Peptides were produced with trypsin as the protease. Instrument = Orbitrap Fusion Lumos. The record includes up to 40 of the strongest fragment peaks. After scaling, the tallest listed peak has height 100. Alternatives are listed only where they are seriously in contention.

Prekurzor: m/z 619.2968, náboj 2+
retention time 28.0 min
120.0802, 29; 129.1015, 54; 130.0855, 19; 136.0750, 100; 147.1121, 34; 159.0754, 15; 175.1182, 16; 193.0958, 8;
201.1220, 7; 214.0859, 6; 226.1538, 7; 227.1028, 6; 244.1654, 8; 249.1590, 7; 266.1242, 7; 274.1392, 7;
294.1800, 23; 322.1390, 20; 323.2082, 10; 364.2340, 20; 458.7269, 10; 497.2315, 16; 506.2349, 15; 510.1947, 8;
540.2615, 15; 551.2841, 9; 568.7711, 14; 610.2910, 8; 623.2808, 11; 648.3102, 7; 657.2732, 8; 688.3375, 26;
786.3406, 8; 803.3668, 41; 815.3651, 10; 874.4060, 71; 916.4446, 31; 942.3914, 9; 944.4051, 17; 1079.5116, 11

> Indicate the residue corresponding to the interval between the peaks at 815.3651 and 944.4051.
The gap comes to 129.0400. The residue that fits is glutamate (E), residue mass 129.0426.

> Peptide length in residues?
It contains 10 residues.

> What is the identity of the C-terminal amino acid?
It is lysine (K).

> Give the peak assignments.
147.1121 -> y1; 294.1800 -> y2; 551.2841 -> y4; 688.3375 -> y5; 803.3668 -> y6; 916.4446 -> y7; 458.7269 -> y7^2; 1079.5116 -> y8; 540.2615 -> y8^2; 568.7711 -> y9^2; 159.0754 -> b2; 322.1390 -> b3; 815.3651 -> b7; 944.4051 -> b8; 129.1015 -> y1-18; 130.0855 -> y1-17; 786.3406 -> y6-17; 610.2910 -> p-18^2; 266.1242 -> internal HQ; 510.1947 -> internal DHQE; 120.0802 -> F immonium; 136.0750 -> Y immonium

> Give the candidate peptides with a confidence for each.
{"TGYLDHQEFK": 0.99}